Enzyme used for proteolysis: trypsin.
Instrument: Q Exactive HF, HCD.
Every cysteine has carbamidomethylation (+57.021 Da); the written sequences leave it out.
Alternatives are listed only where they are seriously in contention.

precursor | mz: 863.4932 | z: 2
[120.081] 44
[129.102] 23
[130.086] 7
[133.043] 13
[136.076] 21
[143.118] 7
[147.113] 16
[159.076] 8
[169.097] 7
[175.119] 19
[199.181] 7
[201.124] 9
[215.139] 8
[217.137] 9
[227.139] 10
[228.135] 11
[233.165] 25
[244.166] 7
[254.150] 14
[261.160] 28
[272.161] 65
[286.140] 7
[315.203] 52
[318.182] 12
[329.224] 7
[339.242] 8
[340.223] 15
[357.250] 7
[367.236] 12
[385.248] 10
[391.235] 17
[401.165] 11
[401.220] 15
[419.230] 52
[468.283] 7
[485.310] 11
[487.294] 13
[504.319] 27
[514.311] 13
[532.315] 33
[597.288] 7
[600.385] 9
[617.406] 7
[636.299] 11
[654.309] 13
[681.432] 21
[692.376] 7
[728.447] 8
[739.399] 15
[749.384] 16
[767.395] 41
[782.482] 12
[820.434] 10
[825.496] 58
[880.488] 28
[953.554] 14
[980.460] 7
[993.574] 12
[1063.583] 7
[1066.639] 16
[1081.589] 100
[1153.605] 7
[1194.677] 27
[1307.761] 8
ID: TGIFILPSDTPVGIPAK
Estimated probability: 0.99
PTMs: none
Elemental formula: C81H132N18O23
Monoisotopic mass: 1724.9713 Da
Error: +0.3 ppm
Intensity explained: 62%
Bond coverage: 10 of 16
Order not shown by the fragments: T1-G2, P7-D9, P11-V12, G13-I14, P15-A16
Peaks accounted for: 120.081: imm. F | 129.102: y1-H2O | 130.086: y1-NH3 | 147.113: y1 | 159.076: b2 | 169.097: internal PA | 201.124: y2-NH3 | 233.165: internal IF-CO | 244.166: a3 | 254.150: b3-H2O | 261.160: internal IF | 272.161: b3 | 315.203: y3 | 318.182: internal GIF | 367.236: internal PVGI | 391.235: a4 | 401.165: internal PSDT | 401.220: b4-H2O | 419.230: b4 | 468.283: y5-NH3 | 485.310: y5 | 504.319: a5 | 532.315: b5 | 597.288: internal PSDTPV | 681.432: y7 | 782.482: y8 | 880.488: y9-NH3 | 1063.583: y11-H2O | 1081.589: y11 | 1194.677: y12 | 1307.761: y13
Probably co-isolated: LRPEVLGDICVGNVLQPGAGALIAR (3+), giving 175.119: y1 | 600.385: y6 | 728.447: y8 | 825.496: y9 | 953.554: y10 | 993.574: b9 | 1066.639: y11 | 1153.605: b10